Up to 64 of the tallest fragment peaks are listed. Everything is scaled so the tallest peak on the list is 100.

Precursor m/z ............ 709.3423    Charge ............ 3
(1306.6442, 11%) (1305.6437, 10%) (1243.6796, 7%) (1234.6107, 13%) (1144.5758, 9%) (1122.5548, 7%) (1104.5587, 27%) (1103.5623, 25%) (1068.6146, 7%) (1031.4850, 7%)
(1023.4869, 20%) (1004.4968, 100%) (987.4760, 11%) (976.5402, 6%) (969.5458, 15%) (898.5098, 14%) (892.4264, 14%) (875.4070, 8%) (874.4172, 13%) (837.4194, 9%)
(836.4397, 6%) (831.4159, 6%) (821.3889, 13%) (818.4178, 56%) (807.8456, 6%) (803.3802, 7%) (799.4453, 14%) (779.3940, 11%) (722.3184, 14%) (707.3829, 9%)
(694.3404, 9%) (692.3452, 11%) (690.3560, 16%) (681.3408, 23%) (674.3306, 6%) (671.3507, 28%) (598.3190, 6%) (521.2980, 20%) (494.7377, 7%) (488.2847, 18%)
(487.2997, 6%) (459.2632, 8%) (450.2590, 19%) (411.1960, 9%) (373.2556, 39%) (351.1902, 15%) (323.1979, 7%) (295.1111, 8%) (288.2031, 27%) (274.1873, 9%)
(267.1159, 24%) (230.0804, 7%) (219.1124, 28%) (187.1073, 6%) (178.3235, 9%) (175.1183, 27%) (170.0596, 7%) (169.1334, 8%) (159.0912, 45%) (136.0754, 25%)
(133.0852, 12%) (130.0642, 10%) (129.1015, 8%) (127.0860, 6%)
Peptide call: YMSSGPVVAMVWE(-h2o)GYNVVR
Estimated confidence: very likely
Not ruled out: n/a
Precursor mass error: -3.5 ppm; Bonds covered: 12 of 18; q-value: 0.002; Source protein: Nucleoside diphosphate kinase, mitochondrial (NME4, O00746); Location: 100-118; Residues the ladder does not order: Y1-M2, S3-V7, G14-Y15
Fragment matches:
(1306.6442, 11%) [y11 isotope] (1305.6437, 10%) [y11] (1243.6796, 7%) [?] (1234.6107, 13%) [y10] (1144.5758, 9%) [?] (1122.5548, 7%) [?] (1104.5587, 27%) [y9 isotope] (1103.5623, 25%) [y9] (1068.6146, 7%) [?] (1031.4850, 7%) [?]
(1023.4869, 20%) [?] (1004.4968, 100%) [y8] (987.4760, 11%) [y8-17] (976.5402, 6%) [?] (969.5458, 15%) [?] (898.5098, 14%) [?] (892.4264, 14%) [b9] (875.4070, 8%) [?] (874.4172, 13%) [b9-18] (837.4194, 9%) [?]
(836.4397, 6%) [?] (831.4159, 6%) [?] (821.3889, 13%) [b8] (818.4178, 56%) [y7] (807.8456, 6%) [?] (803.3802, 7%) [b8-18] (799.4453, 14%) [?] (779.3940, 11%) [?] (722.3184, 14%) [b7] (707.3829, 9%) [y6]
(694.3404, 9%) [y12-17^2] (692.3452, 11%) [?] (690.3560, 16%) [y6-17] (681.3408, 23%) [?] (674.3306, 6%) [?] (671.3507, 28%) [?] (598.3190, 6%) [?] (521.2980, 20%) [?] (494.7377, 7%) [?] (488.2847, 18%) [?]
(487.2997, 6%) [y4] (459.2632, 8%) [?] (450.2590, 19%) [?] (411.1960, 9%) [?] (373.2556, 39%) [y3] (351.1902, 15%) [?] (323.1979, 7%) [?] (295.1111, 8%) [b2] (288.2031, 27%) [?] (274.1873, 9%) [y2]
(267.1159, 24%) [a2] (230.0804, 7%) [?] (219.1124, 28%) [?] (187.1073, 6%) [?] (178.3235, 9%) [?] (175.1183, 27%) [y1] (170.0596, 7%) [?] (169.1334, 8%) [?] (159.0912, 45%) [imm. W] (136.0754, 25%) [imm. Y]
(133.0852, 12%) [?] (130.0642, 10%) [?] (129.1015, 8%) [?] (127.0860, 6%) [?]

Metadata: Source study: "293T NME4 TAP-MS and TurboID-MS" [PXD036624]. The specimen is from Homo sapiens. The sample: strain: HEK293T; material: cells; treatment: bait: NME4. Protease for the digest: trypsin. Mass spectrometer Q Exactive HF, fragmentation HCD.